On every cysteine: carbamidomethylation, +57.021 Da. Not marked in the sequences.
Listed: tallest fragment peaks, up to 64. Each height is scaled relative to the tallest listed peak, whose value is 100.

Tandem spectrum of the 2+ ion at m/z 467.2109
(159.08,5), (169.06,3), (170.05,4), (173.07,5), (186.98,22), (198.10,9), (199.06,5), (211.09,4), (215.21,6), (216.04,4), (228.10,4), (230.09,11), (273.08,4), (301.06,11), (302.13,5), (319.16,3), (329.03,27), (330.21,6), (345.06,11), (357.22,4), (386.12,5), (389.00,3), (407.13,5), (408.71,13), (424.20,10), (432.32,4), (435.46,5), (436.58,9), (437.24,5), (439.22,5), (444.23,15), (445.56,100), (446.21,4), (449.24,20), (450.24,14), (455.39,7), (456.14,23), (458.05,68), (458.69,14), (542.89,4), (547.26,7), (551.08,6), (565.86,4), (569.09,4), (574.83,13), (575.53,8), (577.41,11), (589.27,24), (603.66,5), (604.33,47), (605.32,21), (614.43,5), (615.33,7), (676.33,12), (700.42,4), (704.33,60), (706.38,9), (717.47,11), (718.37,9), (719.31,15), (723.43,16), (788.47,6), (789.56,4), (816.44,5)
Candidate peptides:
1. (+43.01)-WDMKDPV - 90%
Molecular formula: C41H60N10O13S
Monoisotopic mass: 932.4062 Da
Error: +1.1 ppm
Share of listed intensity explained: 29%
Backbone bonds with an ion: 5 of 6
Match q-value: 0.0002
Protein match: Uncharacterized protein YslB (yslB, P42955)
Species: Bacillus subtilis
Precursor neutral mass: 932.407 Da
Order not fixed by the main ion series: M3-K4
Fragment matches:
(159.08,5) imm. W, (169.06,3) ?, (170.05,4) ?, (173.07,5) ?, (186.98,22) ?, (198.10,9) y2-NH3, (199.06,5) ?, (211.09,4) ?, (215.21,6) y2, (216.04,4) ?, (228.10,4) ?, (230.09,11) b1, (273.08,4) ?, (301.06,11) ?, (302.13,5) ?, (319.16,3) ?, (329.03,27) ?, (330.21,6) y3, (345.06,11) b2, (357.22,4) ?, (386.12,5) ?, (389.00,3) ?, (407.13,5) ?, (408.71,13) b6++, (424.20,10) ?, (432.32,4) ?, (435.46,5) ?, (436.58,9) ?, (437.24,5) ?, (439.22,5) ?, (444.23,15) ?, (445.56,100) ?, (446.21,4) ?, (449.24,20) ?, (450.24,14) ?, (455.39,7) ?, (456.14,23) ?, (458.05,68) ?, (458.69,14) ?, (542.89,4) ?, (547.26,7) ?, (551.08,6) ?, (565.86,4) ?, (569.09,4) ?, (574.83,13) ?, (575.53,8) ?, (577.41,11) ?, (589.27,24) y5, (603.66,5) ?, (604.33,47) b4, (605.32,21) b4 13C, (614.43,5) ?, (615.33,7) ?, (676.33,12) ?, (700.42,4) ?, (704.33,60) y6, (706.38,9) ?, (717.47,11) ?, (718.37,9) ?, (719.31,15) b5, (723.43,16) ?, (788.47,6) ?, (789.56,4) ?, (816.44,5) b6

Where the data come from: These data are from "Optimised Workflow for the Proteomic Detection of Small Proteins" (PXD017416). Biological source: Bacillus subtilis subsp. subtilis str. 168. The peptides come from proteins digested with trypsin. Fragmented using CID. Expect fragment mass errors of up to 0.5 m/z.